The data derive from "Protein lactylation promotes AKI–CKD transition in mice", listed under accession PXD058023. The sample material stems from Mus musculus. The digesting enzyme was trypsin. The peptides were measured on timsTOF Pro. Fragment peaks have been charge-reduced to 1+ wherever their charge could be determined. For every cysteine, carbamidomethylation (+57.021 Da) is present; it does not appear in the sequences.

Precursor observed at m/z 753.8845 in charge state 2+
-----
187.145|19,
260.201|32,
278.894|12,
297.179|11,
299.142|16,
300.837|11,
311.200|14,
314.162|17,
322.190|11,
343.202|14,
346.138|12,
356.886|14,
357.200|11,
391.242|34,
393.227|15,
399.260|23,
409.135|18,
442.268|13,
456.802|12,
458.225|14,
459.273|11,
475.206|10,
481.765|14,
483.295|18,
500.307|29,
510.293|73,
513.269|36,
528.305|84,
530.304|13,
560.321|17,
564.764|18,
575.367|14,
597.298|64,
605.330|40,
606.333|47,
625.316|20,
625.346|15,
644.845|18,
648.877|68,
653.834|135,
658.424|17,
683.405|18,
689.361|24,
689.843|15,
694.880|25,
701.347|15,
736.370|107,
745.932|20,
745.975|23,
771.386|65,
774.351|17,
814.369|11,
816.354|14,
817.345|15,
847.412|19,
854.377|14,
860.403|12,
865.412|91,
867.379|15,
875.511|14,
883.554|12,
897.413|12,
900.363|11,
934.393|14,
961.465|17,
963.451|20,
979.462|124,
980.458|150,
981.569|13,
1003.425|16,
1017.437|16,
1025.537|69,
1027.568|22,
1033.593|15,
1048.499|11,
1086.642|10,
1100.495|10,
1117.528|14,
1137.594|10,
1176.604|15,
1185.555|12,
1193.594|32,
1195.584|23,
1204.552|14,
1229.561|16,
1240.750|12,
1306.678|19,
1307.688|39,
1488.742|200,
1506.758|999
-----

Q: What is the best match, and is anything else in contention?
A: EALK(+86.04)NEMDVMIK
Confidence in the match: high, 90%
Lower-ranked matches: none in contention

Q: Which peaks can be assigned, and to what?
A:
260.201 y2
391.242 y3
399.260 ALK(+86.04) internal
442.268 LK(+86.04)N internal
458.225 K(+86.04)NE internal
500.307 a4
510.293 b4-H2O
528.305 b4
597.298 y9^2
605.330 y5
625.316 b5-NH3
644.845 y10-H2O^2
653.834 y10^2
689.361 y11^2
736.370 y6
771.386 b6
847.412 y7-H2O
865.412 y7
961.465 y8-H2O
979.462 y8
980.458 y8 M+1
1017.437 b8
1193.594 y9
1229.561 b10-H2O
1306.678 y10
1506.758 precursor